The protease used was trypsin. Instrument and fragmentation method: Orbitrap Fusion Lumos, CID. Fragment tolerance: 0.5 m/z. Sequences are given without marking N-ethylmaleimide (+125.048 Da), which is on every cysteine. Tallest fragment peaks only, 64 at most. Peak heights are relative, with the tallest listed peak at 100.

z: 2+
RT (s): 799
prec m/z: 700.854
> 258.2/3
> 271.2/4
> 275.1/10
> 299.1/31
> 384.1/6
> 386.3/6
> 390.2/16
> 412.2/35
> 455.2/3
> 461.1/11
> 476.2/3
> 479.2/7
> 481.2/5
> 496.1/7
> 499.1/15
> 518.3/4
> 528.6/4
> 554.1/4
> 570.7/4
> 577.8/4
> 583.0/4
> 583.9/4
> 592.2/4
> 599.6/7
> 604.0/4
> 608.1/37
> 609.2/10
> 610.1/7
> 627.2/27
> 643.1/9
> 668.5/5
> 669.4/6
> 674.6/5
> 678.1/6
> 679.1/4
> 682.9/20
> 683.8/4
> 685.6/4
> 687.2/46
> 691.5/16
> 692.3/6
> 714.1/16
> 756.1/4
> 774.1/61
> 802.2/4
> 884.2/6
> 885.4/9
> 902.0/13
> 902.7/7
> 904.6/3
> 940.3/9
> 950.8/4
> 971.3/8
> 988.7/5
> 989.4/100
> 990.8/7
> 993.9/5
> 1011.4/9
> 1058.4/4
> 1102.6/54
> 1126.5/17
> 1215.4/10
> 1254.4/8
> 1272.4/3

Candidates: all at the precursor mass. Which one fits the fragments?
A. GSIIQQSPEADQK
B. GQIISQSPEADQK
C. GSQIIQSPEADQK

The answer is B. A count of matched b and y ions gives 14 for A, 19 for B and 14 for C.

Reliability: 99%
Fragment annotation:
- y2, 275.1
- y3, 390.2
- y4, 461.1
- y6, 687.2
- y7, 774.1
- y8, 902.0
- y9, 989.4
- y10, 1102.6
- y11, 1215.4
- y11²⁺, 608.1
- b3, 299.1
- b4, 412.2
- b5, 499.1
- b6, 627.2
- b7, 714.1
- b9, 940.3
- b10, 1011.4
- b11, 1126.5
- b12, 1254.4
- y7-H2O, 756.1
- y8-H2O, 884.2
- y8-NH3, 885.4
- y9-H2O, 971.3
- b5-H2O, 481.2
- a3, 271.2
- a4, 384.1
- precursor-H2O²⁺, 691.5